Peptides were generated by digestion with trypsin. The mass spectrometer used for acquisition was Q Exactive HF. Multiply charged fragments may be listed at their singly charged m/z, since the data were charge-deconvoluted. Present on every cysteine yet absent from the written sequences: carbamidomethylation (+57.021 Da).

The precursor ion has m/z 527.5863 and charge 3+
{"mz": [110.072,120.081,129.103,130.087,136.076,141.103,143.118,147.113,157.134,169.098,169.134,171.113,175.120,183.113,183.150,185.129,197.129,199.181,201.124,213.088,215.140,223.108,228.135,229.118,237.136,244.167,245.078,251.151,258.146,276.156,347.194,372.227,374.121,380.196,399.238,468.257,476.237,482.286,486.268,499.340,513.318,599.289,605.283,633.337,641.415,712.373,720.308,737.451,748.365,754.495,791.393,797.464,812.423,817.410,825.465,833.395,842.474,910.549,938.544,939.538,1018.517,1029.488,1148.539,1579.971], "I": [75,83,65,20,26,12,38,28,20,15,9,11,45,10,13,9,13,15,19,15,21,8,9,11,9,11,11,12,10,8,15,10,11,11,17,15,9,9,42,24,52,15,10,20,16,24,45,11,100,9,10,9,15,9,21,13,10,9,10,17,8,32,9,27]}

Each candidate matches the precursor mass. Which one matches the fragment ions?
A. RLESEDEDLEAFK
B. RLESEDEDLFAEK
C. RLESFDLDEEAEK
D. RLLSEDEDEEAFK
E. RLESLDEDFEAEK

C fits best. Matching the b and y ions to the spectrum gives 4 for A, 5 for B, 11 for C, 2 for D and 6 for E.

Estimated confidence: confident, 99%
What each peak is: 748.365 -> b6; 120.081 -> F immonium; 129.103 -> y1-H2O; 720.308 -> y6; 486.268 -> b4; 147.113 -> y1; 633.337 -> b5; 130.087 -> y1-NH3; 399.238 -> b3; 347.194 -> y3; 468.257 -> b4-H2O; 833.395 -> y7; 374.121 -> DEE internal; 258.146 -> y2-H2O; 605.283 -> y5; 476.237 -> y4; 276.156 -> y2